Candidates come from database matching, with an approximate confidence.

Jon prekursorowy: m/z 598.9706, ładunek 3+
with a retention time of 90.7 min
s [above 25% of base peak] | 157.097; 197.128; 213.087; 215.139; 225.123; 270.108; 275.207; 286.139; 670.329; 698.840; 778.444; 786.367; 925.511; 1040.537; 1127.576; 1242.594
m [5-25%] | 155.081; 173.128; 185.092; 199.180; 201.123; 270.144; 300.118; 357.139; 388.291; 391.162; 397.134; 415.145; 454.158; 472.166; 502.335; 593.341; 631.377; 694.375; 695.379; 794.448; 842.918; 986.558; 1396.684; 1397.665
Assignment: DGEREEALEQVAHRR
Est. probability: 20%
Runners-up: GVEIGAEGQTGLITYMR, 5%; anything else, 75%
The evidence is split between these peptides.
Measured neutral mass: 1793.890 Da
Assignments, assuming the first: no ion series assigned

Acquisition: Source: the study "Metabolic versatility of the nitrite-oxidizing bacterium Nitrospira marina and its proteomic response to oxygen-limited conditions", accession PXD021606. Sample: Nitrospira marina Nb-295. Conditions of this sample: strain: Nb-295; material: cells. Proteins were cut into peptides with trypsin. Acquisition was done on Q Exactive.